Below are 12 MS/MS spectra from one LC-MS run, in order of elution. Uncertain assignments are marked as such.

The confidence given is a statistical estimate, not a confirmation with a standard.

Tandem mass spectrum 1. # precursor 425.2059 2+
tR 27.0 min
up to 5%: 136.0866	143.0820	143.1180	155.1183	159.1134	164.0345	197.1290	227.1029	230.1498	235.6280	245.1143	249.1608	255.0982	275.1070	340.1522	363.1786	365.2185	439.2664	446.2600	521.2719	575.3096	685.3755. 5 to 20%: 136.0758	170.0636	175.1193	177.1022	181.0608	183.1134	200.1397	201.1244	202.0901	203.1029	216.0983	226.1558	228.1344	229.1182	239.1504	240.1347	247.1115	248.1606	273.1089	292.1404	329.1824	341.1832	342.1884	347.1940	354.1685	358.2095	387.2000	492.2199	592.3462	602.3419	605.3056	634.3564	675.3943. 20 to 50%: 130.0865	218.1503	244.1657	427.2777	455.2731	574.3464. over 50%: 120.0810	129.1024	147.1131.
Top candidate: ME[Methyl]EVEAK
Confidence in the match: fairly high, 85%
Close rivals: none of these (very low, 15%)
Peak labels: y1 = 147.11, y2 = 218.15, y3 = 347.19, y4 = 446.26, y5 = 575.31, b2 = 275.11, y1-H2O = 129.10, y1-NH3 = 130.09, y2-H2O = 200.14, y2-NH3 = 201.12, y3-H2O = 329.18, a2 = 247.11

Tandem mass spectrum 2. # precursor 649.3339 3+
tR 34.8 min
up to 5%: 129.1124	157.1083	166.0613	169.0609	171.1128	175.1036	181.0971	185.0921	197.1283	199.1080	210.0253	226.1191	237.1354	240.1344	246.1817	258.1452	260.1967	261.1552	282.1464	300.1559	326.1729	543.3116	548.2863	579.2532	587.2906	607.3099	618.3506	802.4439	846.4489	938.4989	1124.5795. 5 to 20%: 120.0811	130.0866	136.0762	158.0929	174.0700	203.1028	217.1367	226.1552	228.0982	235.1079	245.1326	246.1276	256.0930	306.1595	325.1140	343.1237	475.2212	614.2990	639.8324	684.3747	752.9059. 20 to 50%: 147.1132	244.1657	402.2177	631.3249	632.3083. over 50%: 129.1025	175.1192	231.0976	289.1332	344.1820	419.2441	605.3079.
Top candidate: [Delta:H(2)C(2)]-DNSVHWERPQKPTTPK
Confidence in the match: very low, 35%
Close rivals: none of these (medium, 65%)
Peak labels: y1 = 147.11, y2 = 244.17, y5 = 543.31, y11 2+ = 684.37, y12 2+ = 752.91, y13 2+ = 802.44, b2 = 256.09, b3 = 343.12, b5 = 579.25, y1-H2O = 129.10, y1-NH3 = 130.09, y2-H2O = 226.16, b3-H2O = 325.11, a2 = 228.10, immonium R = 129.11

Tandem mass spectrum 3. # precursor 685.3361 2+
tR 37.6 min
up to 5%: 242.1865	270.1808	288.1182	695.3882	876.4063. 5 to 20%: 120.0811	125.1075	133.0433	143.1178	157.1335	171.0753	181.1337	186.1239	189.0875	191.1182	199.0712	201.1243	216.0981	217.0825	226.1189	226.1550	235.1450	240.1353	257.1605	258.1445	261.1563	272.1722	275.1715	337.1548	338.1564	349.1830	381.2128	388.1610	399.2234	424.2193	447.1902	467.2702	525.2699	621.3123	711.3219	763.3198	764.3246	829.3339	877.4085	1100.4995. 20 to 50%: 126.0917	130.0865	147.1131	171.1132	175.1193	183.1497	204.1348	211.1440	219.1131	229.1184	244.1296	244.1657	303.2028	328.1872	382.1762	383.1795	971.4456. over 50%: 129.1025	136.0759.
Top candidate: [Acetyl]-KVEPYGETYNK
Confidence in the match: medium, 80%
Close rivals: none of these (very low, 20%)
Peak labels: y1 = 147.11, y2 = 261.16, y3 = 424.22, y4 = 525.27, y6 = 711.32, y8 = 971.45, y9 = 1100.50, b1 = 171.11, b2 = 270.18, b3 = 399.22, y1-H2O = 129.10, y1-NH3 = 130.09, y2-NH3 = 244.13, b3-H2O = 381.21, a1 = 143.12, a2 = 242.19, internal GET = 288.12, internal EPYG = 447.19, immonium Y = 136.08

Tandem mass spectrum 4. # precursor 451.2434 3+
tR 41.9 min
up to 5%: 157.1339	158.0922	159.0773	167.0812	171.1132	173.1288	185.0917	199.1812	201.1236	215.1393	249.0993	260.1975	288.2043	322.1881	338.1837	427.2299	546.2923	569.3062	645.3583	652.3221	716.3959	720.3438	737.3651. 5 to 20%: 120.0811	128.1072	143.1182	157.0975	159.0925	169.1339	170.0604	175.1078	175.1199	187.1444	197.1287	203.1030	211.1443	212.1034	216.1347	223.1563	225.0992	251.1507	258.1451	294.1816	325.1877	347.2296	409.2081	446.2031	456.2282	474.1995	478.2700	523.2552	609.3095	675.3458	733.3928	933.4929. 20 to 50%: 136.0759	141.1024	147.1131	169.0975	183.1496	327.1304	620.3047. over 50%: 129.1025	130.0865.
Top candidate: TTSKPVQMMSLK picked at isotope +1
Confidence in the match: high, 99%
Close rivals: none
Peak labels: y1 = 147.11, y2 = 260.20, y3 = 347.23, y4 = 478.27, y5 = 609.31, y6 = 737.37, y8 = 933.49, b2 = 203.10, b5 2+ = 258.15, y1-H2O = 129.10, y1-NH3 = 130.09, y6-NH3 = 720.34, b2-H2O = 185.09, a2 = 175.11, internal PVQ = 325.19, internal PVQM = 456.23

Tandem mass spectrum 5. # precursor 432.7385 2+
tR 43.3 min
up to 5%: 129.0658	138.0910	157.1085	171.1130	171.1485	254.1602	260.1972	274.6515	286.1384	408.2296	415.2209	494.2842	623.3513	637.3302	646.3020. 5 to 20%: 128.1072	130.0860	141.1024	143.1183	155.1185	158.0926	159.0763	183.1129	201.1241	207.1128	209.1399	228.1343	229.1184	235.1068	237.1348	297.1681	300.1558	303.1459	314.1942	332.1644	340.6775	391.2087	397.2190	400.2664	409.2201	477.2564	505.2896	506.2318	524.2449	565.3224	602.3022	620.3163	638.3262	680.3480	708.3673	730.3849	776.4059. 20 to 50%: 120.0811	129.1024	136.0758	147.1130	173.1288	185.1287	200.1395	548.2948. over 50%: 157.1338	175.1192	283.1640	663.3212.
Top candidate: no confident match

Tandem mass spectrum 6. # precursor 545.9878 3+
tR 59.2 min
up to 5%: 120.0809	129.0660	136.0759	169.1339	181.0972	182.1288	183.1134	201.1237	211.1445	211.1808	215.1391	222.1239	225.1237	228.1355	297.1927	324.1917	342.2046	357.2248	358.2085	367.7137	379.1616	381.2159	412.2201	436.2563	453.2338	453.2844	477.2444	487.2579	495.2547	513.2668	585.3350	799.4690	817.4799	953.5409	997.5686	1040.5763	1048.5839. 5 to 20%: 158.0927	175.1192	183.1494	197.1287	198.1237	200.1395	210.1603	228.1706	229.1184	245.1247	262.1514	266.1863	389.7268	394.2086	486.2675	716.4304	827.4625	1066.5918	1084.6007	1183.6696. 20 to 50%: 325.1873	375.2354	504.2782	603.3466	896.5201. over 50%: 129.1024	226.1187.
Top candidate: KVPQVSTPT[Dehydrated]LVEISR
Confidence in the match: medium, 65%
Close rivals: KVPQVST[Dehydrated]PTLVEISR (very low, 15%); none of these (very low, 20%)
Peak labels (first sequence): y1 = 175.12, y2 = 262.15, y3 = 375.24, y4 = 504.28, y5 = 603.35, y6 = 716.43, y7 = 799.47, y8 = 896.52, y9 = 997.57, y10 = 1084.60, y11 = 1183.67, b2 = 228.17, b4 = 453.28, y1-NH3 = 158.09, y2-NH3 = 245.12, y3-H2O = 357.22, y3-NH3 = 358.21, y4-H2O = 486.27, y5-H2O = 585.34, y10-H2O = 1066.59, b2-H2O = 210.16, b2-NH3 = 211.14, b4-NH3 = 436.26, internal LVE-H2O = 324.19, internal VPQ = 325.19, internal LVE = 342.20, internal PQVS = 412.22, internal PQVST = 513.27

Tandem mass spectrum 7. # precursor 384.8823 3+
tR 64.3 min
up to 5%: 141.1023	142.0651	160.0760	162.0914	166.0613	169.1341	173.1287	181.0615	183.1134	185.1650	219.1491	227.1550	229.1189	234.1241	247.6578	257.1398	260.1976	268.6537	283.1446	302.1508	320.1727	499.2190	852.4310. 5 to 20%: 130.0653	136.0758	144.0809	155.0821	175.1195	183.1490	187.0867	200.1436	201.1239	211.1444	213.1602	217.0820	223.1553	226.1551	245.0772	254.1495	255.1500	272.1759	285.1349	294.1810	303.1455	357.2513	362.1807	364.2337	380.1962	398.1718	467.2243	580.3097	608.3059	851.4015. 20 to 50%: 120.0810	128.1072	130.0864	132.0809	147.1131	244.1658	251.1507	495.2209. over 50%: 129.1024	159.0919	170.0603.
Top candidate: WIDELHLPK picked at isotope +2
Confidence in the match: high, 99%
Close rivals: none
Peak labels: y1 = 147.11, y2 = 244.17, y3 = 357.25, y4 2+ = 247.66, y1-H2O = 129.10, y1-NH3 = 130.09, y2-H2O = 226.16, a2 = 272.18, internal LHL = 364.23, internal DELH = 495.22, immonium W = 159.09

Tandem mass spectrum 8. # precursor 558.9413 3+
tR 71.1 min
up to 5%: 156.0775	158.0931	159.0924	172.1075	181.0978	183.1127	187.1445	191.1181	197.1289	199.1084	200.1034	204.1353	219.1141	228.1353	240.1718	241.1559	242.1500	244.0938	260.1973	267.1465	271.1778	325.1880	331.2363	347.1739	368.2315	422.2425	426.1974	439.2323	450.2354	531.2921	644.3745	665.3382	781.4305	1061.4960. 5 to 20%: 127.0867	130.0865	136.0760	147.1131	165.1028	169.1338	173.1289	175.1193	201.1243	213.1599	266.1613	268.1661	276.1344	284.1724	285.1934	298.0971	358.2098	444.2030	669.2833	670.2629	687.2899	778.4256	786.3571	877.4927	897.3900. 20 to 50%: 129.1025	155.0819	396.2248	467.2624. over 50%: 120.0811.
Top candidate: [Delta:H(2)C(2)]-AGLQAFFQVQDC[Carbamidomethyl]HK
Confidence in the match: fairly high, 90%
Close rivals: none
Peak labels: y1 = 147.11, y2 = 284.17, y3 = 444.20, y5 = 687.29, y6 = 786.36, b2 = 155.08, b3 = 268.17, b4 = 396.22, b5 = 467.26, y1-H2O = 129.10, y1-NH3 = 130.09, y2-H2O = 266.16, y2-NH3 = 267.15, y5-H2O = 669.28, y5-NH3 = 670.26, y7-NH3 = 897.39, b5-NH3 = 450.24, a2 = 127.09, a3 = 240.17, a4 = 368.23, internal QA-CO = 172.11, internal AF-CO = 191.12, internal QA = 200.10, internal AF = 219.11, internal QV = 228.14, internal LQ = 242.15, internal QD = 244.09, internal FQ = 276.13, internal C[Carbamidomethyl]H = 298.10, internal QAF = 347.17, immonium F = 120.08

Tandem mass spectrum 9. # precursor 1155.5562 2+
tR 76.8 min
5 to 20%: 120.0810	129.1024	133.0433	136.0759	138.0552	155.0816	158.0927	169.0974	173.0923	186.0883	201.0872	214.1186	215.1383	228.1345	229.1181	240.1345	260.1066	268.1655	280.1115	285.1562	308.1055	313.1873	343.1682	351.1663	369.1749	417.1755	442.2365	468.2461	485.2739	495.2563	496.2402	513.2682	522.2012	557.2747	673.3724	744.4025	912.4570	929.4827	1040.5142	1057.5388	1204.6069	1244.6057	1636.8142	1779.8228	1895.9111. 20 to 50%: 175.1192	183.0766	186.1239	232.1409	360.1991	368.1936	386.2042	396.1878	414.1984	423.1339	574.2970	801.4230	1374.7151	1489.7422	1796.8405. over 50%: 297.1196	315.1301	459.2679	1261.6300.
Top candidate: EANVVC[Carbamidomethyl]FDLGFQQGAVDVQGR picked at isotope +1
Confidence in the match: high, 99%
Close rivals: none
Peak labels: y1 = 175.12, y2 = 232.14, y3 = 360.20, y4 = 459.27, y5 = 574.30, y7 = 744.40, y8 = 801.42, y9 = 929.48, y10 = 1057.54, y11 = 1204.61, y12 = 1261.63, y13 = 1374.72, y14 = 1489.74, y15 = 1636.81, y16 = 1796.84, y17 = 1895.91, b2 = 201.09, b3 = 315.13, b4 = 414.20, b5 = 513.27, y1-NH3 = 158.09, y5-NH3 = 557.27, y9-NH3 = 912.46, y10-NH3 = 1040.51, y12-NH3 = 1244.61, y16-NH3 = 1779.82, b2-H2O = 183.08, b3-H2O = 297.12, b4-H2O = 396.19, b5-H2O = 495.26, b5-NH3 = 496.24, a2 = 173.09, a4 = 386.20, a5 = 485.27, internal AN = 186.09, internal NV-CO = 186.12, internal NV = 214.12, internal VQ = 228.13, internal DL = 229.12, internal VC[Carbamidomethyl] = 260.11, internal C[Carbamidomethyl]F-CO = 280.11, internal ANV = 285.16, internal C[Carbamidomethyl]F = 308.11, internal NVV = 313.19, internal C[Carbamidomethyl]FD = 423.13, internal VC[Carbamidomethyl]FD = 522.20, immonium F = 120.08, immonium C(cam) = 133.04

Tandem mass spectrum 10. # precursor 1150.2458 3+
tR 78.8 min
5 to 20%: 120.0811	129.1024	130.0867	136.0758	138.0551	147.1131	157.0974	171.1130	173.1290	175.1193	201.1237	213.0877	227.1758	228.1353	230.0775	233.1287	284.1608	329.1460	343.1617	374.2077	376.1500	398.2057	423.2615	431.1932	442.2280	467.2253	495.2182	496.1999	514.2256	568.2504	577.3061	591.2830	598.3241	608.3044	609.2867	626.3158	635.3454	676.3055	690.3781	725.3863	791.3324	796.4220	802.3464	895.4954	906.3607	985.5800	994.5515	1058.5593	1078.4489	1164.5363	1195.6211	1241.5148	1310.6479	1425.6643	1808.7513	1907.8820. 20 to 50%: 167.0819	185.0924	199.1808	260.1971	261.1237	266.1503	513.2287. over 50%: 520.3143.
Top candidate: LLPSVNDIVAVGPEHFYATN[Deamidated]DHYFIDPYLK
Confidence in the match: fairly high, 90%
Close rivals: none
Peak labels: y1 = 147.11, y2 = 260.20, y3 = 423.26, y4 = 520.31, y5 = 635.35, y7 = 895.50, y8 = 1058.56, y9 = 1195.62, y10 = 1310.65, y11 = 1425.66, y15 = 1907.88, y19 2+ = 1164.54, b2 = 227.18, y1-H2O = 129.10, y1-NH3 = 130.09, a2 = 199.18, internal AVG = 228.14, internal PSV-H2O = 266.15, internal PSV = 284.16, internal VND = 329.15, internal NDI = 343.16, internal PYL = 374.21, internal DPY = 376.15, internal PSVN = 398.21, internal VNDI = 442.23, internal PSVND = 513.23, internal PSVNDI = 626.32, immonium F = 120.08, immonium Y = 136.08

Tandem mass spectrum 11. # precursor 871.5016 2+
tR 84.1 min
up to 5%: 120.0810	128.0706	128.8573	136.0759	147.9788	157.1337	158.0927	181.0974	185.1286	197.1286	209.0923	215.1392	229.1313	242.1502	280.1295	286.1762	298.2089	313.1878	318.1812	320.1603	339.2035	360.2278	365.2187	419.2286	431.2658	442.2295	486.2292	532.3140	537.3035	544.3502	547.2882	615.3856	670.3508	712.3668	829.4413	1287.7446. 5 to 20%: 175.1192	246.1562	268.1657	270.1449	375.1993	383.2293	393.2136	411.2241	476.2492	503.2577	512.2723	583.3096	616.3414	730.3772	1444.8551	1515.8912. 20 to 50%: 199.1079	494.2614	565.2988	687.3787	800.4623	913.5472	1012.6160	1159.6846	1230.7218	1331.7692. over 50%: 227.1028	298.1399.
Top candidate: [Delta:H(2)C(2)]-EAALTAFVLIALQEAR
Confidence in the match: fairly high, 90%
Close rivals: none
Peak labels: y1 = 175.12, y2 = 246.16, y3 = 375.20, y4 = 503.26, y5 = 616.34, y6 = 687.38, y7 = 800.46, y8 = 913.55, y9 = 1012.62, y10 = 1159.68, y11 = 1230.72, y12 = 1331.77, y13 = 1444.86, y14 = 1515.89, b2 = 227.10, b3 = 298.14, b4 = 411.22, b5 = 512.27, b6 = 583.31, b7 = 730.38, b8 = 829.44, y1-NH3 = 158.09, y2-NH3 = 229.13, y4-NH3 = 486.23, y6-NH3 = 670.35, b2-H2O = 209.09, b3-H2O = 280.13, b4-H2O = 393.21, b5-H2O = 494.26, b6-H2O = 565.30, b7-H2O = 712.37, a1 = 128.07, a2 = 199.11, a3 = 270.14, a4 = 383.23, internal AL-CO = 157.13, internal AL = 185.13, internal LT-H2O = 197.13, internal LT = 215.14, internal LQ = 242.15, internal ALT-H2O = 268.17, internal ALT = 286.18, internal ALQ = 313.19, internal AFV = 318.18, internal TAF = 320.16, internal FVL = 360.23, internal TAFV = 419.23, internal AFVL = 431.27, internal ALQE = 442.23, immonium F = 120.08

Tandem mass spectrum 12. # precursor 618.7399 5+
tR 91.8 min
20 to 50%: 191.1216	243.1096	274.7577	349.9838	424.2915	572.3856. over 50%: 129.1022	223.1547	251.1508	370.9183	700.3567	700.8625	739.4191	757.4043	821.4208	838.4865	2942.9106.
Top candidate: HLLHTVN[Deamidated]RPDSELQLAAGNALVVHENLK
Confidence in the match: low, 50%
Close rivals: none of these (low, 50%)
Peak labels: y6 = 739.42, y7 = 838.49, b2 = 251.15, b12 2+ = 700.86, b13 2+ = 757.40, b14 2+ = 821.42, y1-H2O = 129.10, a2 = 223.15, internal AGN = 243.11

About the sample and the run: Digestion: trypsin. Precursors were fragmented using HCD; instrument: Q Exactive.